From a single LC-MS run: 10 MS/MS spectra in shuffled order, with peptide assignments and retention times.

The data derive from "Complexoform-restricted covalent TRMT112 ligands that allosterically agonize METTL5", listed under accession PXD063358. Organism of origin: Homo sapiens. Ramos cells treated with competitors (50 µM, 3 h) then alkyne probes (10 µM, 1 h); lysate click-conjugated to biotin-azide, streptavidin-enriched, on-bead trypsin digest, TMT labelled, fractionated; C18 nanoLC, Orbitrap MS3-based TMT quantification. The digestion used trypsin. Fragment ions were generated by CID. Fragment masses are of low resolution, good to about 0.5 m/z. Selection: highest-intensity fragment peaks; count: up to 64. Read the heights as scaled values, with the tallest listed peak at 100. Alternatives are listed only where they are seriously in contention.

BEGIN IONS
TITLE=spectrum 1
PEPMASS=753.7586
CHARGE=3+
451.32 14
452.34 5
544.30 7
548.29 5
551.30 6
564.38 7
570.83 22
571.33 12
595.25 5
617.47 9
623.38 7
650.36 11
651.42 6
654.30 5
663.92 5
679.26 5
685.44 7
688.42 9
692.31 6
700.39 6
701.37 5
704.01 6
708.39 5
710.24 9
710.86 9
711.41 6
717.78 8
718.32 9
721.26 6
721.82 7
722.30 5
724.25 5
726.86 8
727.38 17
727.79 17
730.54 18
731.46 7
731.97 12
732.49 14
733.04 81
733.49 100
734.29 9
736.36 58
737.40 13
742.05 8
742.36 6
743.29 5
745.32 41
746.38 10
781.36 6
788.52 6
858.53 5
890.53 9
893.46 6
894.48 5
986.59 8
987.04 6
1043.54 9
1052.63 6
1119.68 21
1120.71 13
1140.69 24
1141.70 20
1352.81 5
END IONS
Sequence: [TMTpro]-AQLLC[Carbamidomethyl]TQPGQLPFNVIR, confident
Identified fragments: {"y10++": 570.83, "b3+": 617.47, "y12++": 685.44, "y6-H2O+": 727.38, "b4+": 730.54, "b4+ 13C": 731.46, "y6+": 745.32, "y6+ 13C": 746.38, "y7+": 858.53, "b5+": 890.53, "y8+": 986.59, "y9+": 1043.54, "b7+": 1119.68, "b7+ 13C": 1120.71, "y10+": 1140.69, "y10+ 13C": 1141.70}
tR = 119.6 min

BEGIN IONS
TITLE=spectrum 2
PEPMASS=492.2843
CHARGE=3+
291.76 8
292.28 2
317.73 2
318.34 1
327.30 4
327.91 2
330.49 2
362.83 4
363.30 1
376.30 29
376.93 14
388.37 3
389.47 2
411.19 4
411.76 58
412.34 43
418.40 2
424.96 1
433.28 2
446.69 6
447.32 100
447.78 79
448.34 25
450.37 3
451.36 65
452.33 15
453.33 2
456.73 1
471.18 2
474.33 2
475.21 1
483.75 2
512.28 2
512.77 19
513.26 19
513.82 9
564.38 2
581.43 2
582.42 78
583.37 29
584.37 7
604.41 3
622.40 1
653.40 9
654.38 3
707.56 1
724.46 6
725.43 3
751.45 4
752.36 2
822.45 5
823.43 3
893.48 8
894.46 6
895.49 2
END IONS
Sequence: [TMTpro]-LWM[Oxidation]AAMK[TMTpro], confident
Identified fragments: {"y2++": 291.76, "y3++": 327.30, "y4++": 362.83, "b3++": 376.30, "b4++": 411.76, "y1-H2O+": 433.28, "b5++": 447.32, "y1+": 451.36, "y1+ 13C": 452.33, "b6++": 513.26, "y2-H2O+": 564.38, "y2+": 582.42, "y2+ 13C": 583.37, "b2+": 604.41, "y3+": 653.40, "y3+ 13C": 654.38, "y4+": 724.46, "y4+ 13C": 725.43, "b3+": 751.45, "b3+ 13C": 752.36, "b4+": 822.45, "b4+ 13C": 823.43, "b5+": 893.48}
tR = 79.0 min

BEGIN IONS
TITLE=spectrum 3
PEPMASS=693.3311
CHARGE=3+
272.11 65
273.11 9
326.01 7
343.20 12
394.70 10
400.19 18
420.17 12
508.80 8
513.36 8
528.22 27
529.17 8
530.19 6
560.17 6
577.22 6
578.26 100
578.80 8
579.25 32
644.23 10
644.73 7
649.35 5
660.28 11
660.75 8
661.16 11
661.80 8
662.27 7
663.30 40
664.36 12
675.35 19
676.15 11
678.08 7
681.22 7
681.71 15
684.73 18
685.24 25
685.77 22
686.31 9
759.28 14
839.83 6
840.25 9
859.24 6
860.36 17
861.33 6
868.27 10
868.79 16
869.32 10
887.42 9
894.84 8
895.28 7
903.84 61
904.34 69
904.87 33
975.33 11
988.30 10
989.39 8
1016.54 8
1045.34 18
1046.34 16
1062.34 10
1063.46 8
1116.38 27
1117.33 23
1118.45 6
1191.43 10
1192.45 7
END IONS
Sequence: [TMTpro]-DSAIPVESDTDDEGAPR, confident
Identified fragments: {"y2+": 272.11, "y3+": 343.20, "y4+": 400.19, "b1+": 420.17, "b3-H2O+": 560.17, "b3+": 578.26, "y6+": 644.23, "b10++": 660.28, "y13-H2O++": 685.24, "y7+": 759.28, "b13++": 839.83, "y8+": 860.36, "y8+ 13C": 861.33, "b14++": 868.27, "b6+": 887.42, "b15-H2O++": 894.84, "b15++": 904.34, "y9+": 975.33, "b7+": 1016.54, "y10-NH3+": 1045.34, "y10+": 1062.34, "y10+ 13C": 1063.46, "y11+": 1191.43, "y11+ 13C": 1192.45}
tR = 38.3 min

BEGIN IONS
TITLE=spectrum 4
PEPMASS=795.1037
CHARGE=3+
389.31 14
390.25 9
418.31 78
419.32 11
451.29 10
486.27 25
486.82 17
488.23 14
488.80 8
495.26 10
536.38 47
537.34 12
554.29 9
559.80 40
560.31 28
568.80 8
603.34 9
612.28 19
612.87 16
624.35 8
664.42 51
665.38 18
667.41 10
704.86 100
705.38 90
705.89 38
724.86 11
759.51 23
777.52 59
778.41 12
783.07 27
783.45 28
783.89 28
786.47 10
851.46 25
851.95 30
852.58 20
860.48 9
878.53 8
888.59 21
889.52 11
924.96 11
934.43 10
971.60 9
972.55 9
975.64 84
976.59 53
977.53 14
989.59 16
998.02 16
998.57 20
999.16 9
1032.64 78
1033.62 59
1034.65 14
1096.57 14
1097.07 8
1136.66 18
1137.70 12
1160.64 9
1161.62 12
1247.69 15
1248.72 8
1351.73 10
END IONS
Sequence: [TMTpro]-LPPFETFSQGPTLQFTLR, confident
Identified fragments: {"y3+": 389.31, "b1+": 418.31, "b1+ 13C": 419.32, "y4+": 536.38, "y4+ 13C": 537.34, "y11++": 624.35, "y5+": 664.42, "y5+ 13C": 665.38, "b9-H2O++": 667.41, "b10++": 704.86, "b4+": 759.51, "y6+": 777.52, "y6+ 13C": 778.41, "y7+": 878.53, "b5+": 888.59, "b5+ 13C": 889.52, "b6-H2O+": 971.60, "y8+": 975.64, "y8+ 13C": 976.59, "b6+": 989.59, "b15++": 998.02, "y9+": 1032.64, "y9+ 13C": 1033.62, "b7+": 1136.66, "b7+ 13C": 1137.70, "y10+": 1160.64, "y11+": 1247.69, "y11+ 13C": 1248.72, "b9+": 1351.73}
tR = 145.3 min

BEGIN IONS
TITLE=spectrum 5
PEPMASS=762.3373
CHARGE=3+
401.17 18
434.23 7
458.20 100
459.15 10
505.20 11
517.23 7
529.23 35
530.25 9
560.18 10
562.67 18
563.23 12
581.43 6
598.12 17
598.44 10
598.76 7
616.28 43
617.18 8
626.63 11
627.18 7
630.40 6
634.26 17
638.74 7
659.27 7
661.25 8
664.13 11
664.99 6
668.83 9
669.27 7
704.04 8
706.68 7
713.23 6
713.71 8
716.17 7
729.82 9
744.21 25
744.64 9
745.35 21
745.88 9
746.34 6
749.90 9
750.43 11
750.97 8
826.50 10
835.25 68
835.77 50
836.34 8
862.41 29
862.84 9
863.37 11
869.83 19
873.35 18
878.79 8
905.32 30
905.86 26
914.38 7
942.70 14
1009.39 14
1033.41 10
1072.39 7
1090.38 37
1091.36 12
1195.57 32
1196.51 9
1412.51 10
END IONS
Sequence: [TMTpro]-EAEEVM[Oxidation]DAGC[Carbamidomethyl]QESAGPER, confident
Identified fragments: {"y3+": 401.17, "b1+": 434.23, "y4+": 458.20, "y4+ 13C": 459.15, "b2+": 505.20, "y9++": 517.23, "y5+": 529.23, "y5+ 13C": 530.25, "y11++": 581.43, "y6+": 616.28, "y6+ 13C": 617.18, "b9++": 626.63, "b3+": 634.26, "y12++": 638.74, "b10++": 706.68, "y15++ or b12-H2O++": 826.50, "b12++": 835.25, "b5+": 862.41, "b13-H2O++": 869.83, "y8+": 873.35, "b13++": 878.79, "b14-H2O++": 905.32, "b14++": 914.38, "b6+": 1009.39, "y9+": 1033.41, "y10-H2O+": 1072.39, "y10+": 1090.38, "y10+ 13C": 1091.36, "b8+": 1195.57, "b8+ 13C": 1196.51, "b10+": 1412.51}
tR = 24.6 min

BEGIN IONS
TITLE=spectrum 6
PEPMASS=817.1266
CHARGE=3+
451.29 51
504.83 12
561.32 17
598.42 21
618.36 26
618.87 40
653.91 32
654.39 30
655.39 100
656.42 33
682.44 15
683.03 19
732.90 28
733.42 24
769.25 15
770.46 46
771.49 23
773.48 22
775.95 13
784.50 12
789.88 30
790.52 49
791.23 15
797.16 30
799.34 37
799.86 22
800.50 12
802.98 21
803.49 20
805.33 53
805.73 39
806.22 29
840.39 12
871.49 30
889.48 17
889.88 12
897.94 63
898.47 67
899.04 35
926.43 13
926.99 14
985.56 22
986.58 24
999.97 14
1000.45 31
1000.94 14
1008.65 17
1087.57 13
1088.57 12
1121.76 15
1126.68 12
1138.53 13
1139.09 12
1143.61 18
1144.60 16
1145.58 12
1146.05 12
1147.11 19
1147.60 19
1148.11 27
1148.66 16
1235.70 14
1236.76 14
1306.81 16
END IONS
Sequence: [TMTpro]-RVYATILNAGTNTDGFK[TMTpro], confident
Identified fragments: {"y1+": 451.29, "b6++": 504.83, "b7++": 561.32, "y2+": 598.42, "b8++": 618.87, "b9++": 653.91, "y3+": 655.39, "y3+ 13C": 656.42, "b10++": 682.44, "b11++": 732.90, "y4+": 770.46, "y4+ 13C": 771.49, "b12++": 789.88, "b13++": 840.39, "y5+": 871.49, "b14++": 898.47, "b15++": 926.99, "y6+": 985.56, "b16++": 1000.45, "b6+": 1008.65, "b7+": 1121.76, "y8+": 1143.61, "y8+ 13C": 1144.60, "b8+": 1235.70, "b9+": 1306.81}
tR = 80.6 min

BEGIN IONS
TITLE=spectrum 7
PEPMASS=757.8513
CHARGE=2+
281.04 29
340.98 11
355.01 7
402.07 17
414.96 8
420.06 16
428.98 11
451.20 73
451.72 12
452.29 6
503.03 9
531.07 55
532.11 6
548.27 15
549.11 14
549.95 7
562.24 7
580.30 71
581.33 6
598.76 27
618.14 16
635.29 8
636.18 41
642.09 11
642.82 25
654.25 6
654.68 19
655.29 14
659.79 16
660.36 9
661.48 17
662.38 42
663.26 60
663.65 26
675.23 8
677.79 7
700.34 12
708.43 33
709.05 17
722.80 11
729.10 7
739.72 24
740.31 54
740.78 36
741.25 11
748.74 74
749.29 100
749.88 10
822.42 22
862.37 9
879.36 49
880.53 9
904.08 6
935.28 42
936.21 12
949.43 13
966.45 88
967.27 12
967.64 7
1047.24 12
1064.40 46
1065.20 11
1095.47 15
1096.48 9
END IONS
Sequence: [Acetyl]-M[Oxidation]ETESGNQEK[TMTpro], confident
Identified fragments: {"b3-H2O+": 402.07, "b3+": 420.06, "y1+": 451.20, "b4-H2O+": 531.07, "y7++": 548.27, "b4+": 549.11, "b4+ 13C": 549.95, "y2-H2O+": 562.24, "y2+": 580.30, "y2+ 13C": 581.33, "y8++": 598.76, "b5-H2O+": 618.14, "b5+": 636.18, "y9-H2O++": 654.25, "y9++": 663.26, "b6-H2O+": 675.23, "y3+": 708.43, "prec-H2O++": 748.74, "y4+": 822.42, "y5-NH3+": 862.37, "y5+": 879.36, "y5+ 13C": 880.53, "b8+": 935.28, "b8+ 13C": 936.21, "y6-NH3+": 949.43, "y6+": 966.45, "y6+ 13C": 967.27, "b9-NH3+": 1047.24, "b9+": 1064.40, "y7+": 1095.47, "y7+ 13C": 1096.48}
tR = 18.6 min

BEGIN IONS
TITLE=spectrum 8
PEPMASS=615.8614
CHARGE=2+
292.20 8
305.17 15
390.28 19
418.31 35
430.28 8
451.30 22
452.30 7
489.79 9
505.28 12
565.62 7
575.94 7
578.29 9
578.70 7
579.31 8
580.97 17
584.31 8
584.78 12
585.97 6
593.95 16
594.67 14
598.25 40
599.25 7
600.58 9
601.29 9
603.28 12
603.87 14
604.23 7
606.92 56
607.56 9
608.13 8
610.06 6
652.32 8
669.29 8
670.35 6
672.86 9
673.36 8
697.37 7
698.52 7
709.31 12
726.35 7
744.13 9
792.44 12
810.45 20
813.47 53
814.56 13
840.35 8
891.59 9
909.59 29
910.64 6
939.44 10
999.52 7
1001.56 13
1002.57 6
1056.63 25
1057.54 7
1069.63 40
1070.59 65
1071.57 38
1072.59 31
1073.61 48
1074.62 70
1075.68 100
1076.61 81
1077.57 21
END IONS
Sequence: [TMTpro]-LSFGTVFR, confident
Identified fragments: {"y2-NH3+": 305.17, "a1+": 390.28, "b1+": 418.31, "b2+ or y4-NH3+": 505.28, "prec-H2O++": 606.92, "b3+": 652.32, "b4+ or y6-NH3+": 709.31, "y6+": 726.35, "b5-H2O+": 792.44, "b5+": 810.45, "y7+": 813.47, "y7+ 13C": 814.56, "b6-H2O+": 891.59, "b6+": 909.59, "b6+ 13C": 910.64, "b7+": 1056.63, "b7+ 13C": 1057.54}
tR = 89.2 min

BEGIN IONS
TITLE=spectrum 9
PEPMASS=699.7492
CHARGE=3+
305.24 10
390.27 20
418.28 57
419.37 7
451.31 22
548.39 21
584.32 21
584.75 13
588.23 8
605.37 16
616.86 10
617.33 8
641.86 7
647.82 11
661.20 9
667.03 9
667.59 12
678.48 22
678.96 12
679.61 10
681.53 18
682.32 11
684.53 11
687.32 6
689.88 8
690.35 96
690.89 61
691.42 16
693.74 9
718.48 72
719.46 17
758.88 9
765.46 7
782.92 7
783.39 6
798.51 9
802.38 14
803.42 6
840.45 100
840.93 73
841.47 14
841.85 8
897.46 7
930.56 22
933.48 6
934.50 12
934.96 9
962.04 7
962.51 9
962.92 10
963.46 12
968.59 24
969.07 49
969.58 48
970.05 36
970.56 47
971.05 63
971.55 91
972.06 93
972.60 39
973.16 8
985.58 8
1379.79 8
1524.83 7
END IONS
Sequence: [TMTpro]-LPSYFVRPDLGPK[TMTpro], confident
Identified fragments: {"a1+": 390.27, "b1+": 418.28, "b1+ 13C": 419.37, "y1+": 451.31, "y2+": 548.39, "b7++ or b3-H2O+": 584.32, "y3+": 605.37, "y9++": 667.03, "b9-H2O++": 681.53, "b9++": 690.35, "prec-H2O+++": 693.74, "y4+": 718.48, "y4+ 13C": 719.46, "b4+": 765.46, "y11-H2O++": 782.92, "y12++": 840.45, "y6+": 930.56, "b9+": 1379.79}
tR = 91.8 min

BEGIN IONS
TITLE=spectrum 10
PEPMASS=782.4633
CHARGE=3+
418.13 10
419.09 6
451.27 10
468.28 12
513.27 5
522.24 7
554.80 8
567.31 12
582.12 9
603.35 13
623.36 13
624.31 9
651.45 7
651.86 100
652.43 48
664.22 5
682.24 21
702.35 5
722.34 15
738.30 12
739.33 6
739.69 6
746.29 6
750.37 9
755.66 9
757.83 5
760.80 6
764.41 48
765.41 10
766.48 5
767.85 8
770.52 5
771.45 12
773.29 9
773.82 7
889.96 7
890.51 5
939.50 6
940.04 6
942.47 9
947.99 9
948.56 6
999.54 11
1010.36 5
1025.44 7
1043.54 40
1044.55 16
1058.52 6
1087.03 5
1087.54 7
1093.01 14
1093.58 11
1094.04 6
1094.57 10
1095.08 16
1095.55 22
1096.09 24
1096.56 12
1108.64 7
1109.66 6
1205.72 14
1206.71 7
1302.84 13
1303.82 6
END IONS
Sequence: [TMTpro]-YVGFGNTPPPQK[TMTpro]K[TMTpro], confident
Identified fragments: {"y1+": 451.27, "b1+": 468.28, "b7-H2O++": 513.27, "b7++": 522.24, "b2+": 567.31, "y5++": 603.35, "y6++": 651.86, "y7++": 702.35, "b4+": 771.45, "y11++": 889.96, "b6+": 942.47, "b12++": 947.99, "b7+": 1043.54, "b7+ 13C": 1044.55, "y4+": 1108.64, "y4+ 13C": 1109.66, "y5+": 1205.72, "y5+ 13C": 1206.71, "y6+": 1302.84, "y6+ 13C": 1303.82}
tR = 54.6 min